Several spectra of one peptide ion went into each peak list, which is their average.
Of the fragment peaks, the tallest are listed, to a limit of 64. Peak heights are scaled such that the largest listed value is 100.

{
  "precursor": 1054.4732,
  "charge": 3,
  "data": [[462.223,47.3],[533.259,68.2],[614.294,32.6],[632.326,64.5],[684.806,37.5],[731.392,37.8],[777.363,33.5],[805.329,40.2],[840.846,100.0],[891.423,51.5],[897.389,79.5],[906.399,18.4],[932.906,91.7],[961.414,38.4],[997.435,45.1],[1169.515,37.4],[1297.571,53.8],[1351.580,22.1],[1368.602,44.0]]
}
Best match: RGDWVYENN[Deamidated]GGTC[Carbamidomethyl]VAIAGADYC[Carbamidomethyl]VVAADTR
Reliability: fairly confident, 85%
Other contenders: RGDWVYEN[Deamidated]NGGTC[Carbamidomethyl]VAIAGADYC[Carbamidomethyl]VVAADTR (doubtful, 15%)
Modifications: deamidation on N9, carbamidomethylation on C13 and carbamidomethylation on C22; Chemical formula: C133H201N39O47S2; Stretches of unproven order: R1-V5, N8-V14, D20-Y21, A26-R29
Peak identities for the leading candidate: 462.223 = y4, 533.259 = y5, 614.294 = b5, 632.326 = y6, 684.806 = y13²⁺, 731.392 = y7, 777.363 = b6, 805.329 = b14²⁺, 840.846 = b15²⁺, 891.423 = y8, 897.389 = b16²⁺, 906.399 = b7, 932.906 = b17²⁺, 961.414 = b18²⁺, 1169.515 = y10, 1297.571 = y12, 1351.580 = y13-NH3, 1368.602 = y13

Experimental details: Origin (species): Zea mays. Acquired with CID fragmentation.